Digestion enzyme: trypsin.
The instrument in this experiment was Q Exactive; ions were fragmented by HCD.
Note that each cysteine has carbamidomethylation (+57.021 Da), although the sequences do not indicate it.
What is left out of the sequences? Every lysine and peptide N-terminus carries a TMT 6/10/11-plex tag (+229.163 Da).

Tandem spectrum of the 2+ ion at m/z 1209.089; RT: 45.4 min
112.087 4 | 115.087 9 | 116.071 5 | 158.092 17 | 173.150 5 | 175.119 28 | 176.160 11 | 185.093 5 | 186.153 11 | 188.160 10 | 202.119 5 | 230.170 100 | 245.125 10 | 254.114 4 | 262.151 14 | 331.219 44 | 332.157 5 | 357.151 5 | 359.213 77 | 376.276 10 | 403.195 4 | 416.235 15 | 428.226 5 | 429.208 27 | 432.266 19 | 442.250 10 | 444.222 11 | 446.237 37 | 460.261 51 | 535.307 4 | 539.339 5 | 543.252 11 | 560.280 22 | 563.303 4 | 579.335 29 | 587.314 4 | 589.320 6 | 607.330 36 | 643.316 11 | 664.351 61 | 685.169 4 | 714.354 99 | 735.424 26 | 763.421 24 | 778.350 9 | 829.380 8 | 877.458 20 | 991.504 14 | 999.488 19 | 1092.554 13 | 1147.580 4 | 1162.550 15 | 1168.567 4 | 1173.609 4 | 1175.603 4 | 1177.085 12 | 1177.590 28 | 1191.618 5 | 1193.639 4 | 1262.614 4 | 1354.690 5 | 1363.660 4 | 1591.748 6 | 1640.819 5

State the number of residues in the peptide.
20 amino acid residues.

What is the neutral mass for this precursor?
2416.163 Da, obtained as 2 × (m/z − 1.00728).

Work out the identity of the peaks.
y1 +R 175.119, y2 +S 262.151, y4 +PS 446.237, y5 +N 560.280, y7 +AM(ox) 778.350, b1 +E 359.213, b2 +T 460.261, b3 +F 607.330, b4 +G 664.351, b5 +V 763.421, b6 +N 877.458, b7 +N 991.504, b8 +T 1092.554, b9 +V 1191.618, b10 +Y 1354.690, y1-NH3 158.092, y2-NH3 245.125, y3-NH3 332.157, y4-H2O 428.226, y4-NH3 429.208, y5-NH3 543.252, y6-CH4SO 643.316, y7-CH4SO 714.354, y8-CH4SO 829.380, y10-CH4SO 999.488, y11-CH4SO 1162.550, b2-H2O 442.250, b3-H2O 589.320, b9-H2O 1173.609, a1 331.219, a2 432.266, a3 579.335, a5 735.424, parent-CH4SO^2+ 1177.085, internal PS 185.093, immonium R-NH3 112.087, tag ion 230.170, parent-CH4SO^2+ M+1 1177.590

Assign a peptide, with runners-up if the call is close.
ETFGVNNTVYGIDAM(ox)NPSSR (almost certain, 99%)

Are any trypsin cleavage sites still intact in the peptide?
No missed cleavages.